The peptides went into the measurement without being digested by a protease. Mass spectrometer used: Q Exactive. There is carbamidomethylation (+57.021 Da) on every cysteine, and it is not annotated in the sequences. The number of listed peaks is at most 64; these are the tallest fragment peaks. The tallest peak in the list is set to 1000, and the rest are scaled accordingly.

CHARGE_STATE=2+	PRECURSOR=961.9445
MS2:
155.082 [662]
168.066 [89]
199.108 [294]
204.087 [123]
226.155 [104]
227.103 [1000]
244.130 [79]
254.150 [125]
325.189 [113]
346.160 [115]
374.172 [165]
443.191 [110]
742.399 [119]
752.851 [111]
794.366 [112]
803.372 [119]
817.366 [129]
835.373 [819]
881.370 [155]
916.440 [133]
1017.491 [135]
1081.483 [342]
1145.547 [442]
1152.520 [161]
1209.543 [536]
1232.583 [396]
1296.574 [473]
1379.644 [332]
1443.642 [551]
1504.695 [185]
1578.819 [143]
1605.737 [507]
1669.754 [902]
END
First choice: GPVPEFSGATVERVSEDM(+15.99) [good, 90%]
Mods: oxidation on M18; Elemental formula: C81H127N21O31S; Theoretical neutral mass: 1921.8728 Da; Precursor error: +0.9 ppm; Intensity explained: 78%; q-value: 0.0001; Protein: Lambda-crystallin homolog (Cryl1, Q99KP3); Residues: 267-284; Species: Mus musculus; Order taken from the database: G1-P2, P4-E5, T10-V11, E12-M18
Peak assignments:
- 227.103: internal PE
- 835.373: y15++
- 155.082: b2+
- 1443.642: y13+
- 1209.543: y11+
- 1605.737: y15-CH4SO+
- 1296.574: y12+
- 1145.547: y11-CH4SO+
- 1232.583: y12-CH4SO+
- 1081.483: y9+
- 1379.644: y13-CH4SO+
- 199.108: internal PE-CO
- 374.172: internal PEF
- 1152.520: y10+
- 881.370: y7+
- 1017.491: y9-CH4SO+
- 916.440: y8-CH4SO+
- 817.366: y7-CH4SO+
- 254.150: b3+
- 803.372: y15-CH4SO++
- 226.155: a3+